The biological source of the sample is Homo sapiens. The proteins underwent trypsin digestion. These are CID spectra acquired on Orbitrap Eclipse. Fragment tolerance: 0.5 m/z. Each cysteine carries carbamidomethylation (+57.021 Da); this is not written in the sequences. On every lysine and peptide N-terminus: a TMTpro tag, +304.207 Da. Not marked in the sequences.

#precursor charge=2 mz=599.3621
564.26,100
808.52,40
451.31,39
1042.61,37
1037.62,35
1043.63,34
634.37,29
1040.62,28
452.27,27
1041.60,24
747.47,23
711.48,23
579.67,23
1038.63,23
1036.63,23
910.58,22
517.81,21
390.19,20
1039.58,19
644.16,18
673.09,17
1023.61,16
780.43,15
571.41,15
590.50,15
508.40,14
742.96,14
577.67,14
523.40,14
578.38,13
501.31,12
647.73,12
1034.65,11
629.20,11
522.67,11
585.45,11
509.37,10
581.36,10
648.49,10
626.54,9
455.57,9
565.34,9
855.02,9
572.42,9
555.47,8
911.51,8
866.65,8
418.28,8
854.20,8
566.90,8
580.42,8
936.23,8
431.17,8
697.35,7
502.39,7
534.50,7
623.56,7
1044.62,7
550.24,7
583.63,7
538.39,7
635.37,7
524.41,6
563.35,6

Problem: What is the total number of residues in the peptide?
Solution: Residue count: 7.

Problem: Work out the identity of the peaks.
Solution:
m/z 418.28: b1
m/z 451.31: y3
m/z 564.26: y4
m/z 565.34: y4 M+1
m/z 590.50: precursor-H2O^2
m/z 634.37: b3
m/z 635.37: b3 M+1
m/z 747.47: b4
m/z 780.43: y6
m/z 910.58: b5
m/z 911.51: b5 M+1
m/z 1023.61: b6

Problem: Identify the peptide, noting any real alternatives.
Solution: LSELYLR
Posterior probability: 85%
Next best: none